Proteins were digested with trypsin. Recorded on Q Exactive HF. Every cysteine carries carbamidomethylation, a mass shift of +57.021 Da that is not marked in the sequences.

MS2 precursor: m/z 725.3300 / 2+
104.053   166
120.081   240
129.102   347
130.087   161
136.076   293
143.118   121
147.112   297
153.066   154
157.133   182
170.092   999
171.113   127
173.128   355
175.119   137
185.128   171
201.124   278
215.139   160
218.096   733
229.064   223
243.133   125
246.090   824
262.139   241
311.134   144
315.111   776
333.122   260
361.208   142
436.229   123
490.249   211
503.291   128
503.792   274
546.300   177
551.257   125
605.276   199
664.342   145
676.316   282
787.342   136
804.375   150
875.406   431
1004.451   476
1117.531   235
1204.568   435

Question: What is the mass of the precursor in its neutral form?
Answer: Subtract 1.00728 from the m/z and multiply the result by 2: 1448.645 Da.

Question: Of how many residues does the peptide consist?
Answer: The peptide has 13 residues.

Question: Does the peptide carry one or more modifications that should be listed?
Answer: No reportable modification.

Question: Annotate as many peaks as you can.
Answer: y1 at 147.112; y2 at 262.139; y3 at 361.208; y4 at 490.249; y5 at 605.276; y6 at 676.316; y7 at 804.375; y8 at 875.406; y9 at 1004.451; y10 at 1117.531; y11 at 1204.568; b2 at 246.090; b3 at 333.122; y1-H2O at 129.102; y1-NH3 at 130.087; y7-NH3 at 787.342; b2-NH3 at 229.064; b3-H2O at 315.111; a2 at 218.096; int SI-CO at 173.128; int SI at 201.124; int IE-CO at 215.139; int IE at 243.133; imm M at 104.053

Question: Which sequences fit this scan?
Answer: NMSIEAQADEVDK 0.99

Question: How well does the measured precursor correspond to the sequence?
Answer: Calculation gives m/z 725.3299, hence an error of +0.1 ppm.

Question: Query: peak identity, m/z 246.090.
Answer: The peak at m/z 246.090 is assigned to b2, which represents the first 2 residues (NM), charge 1+.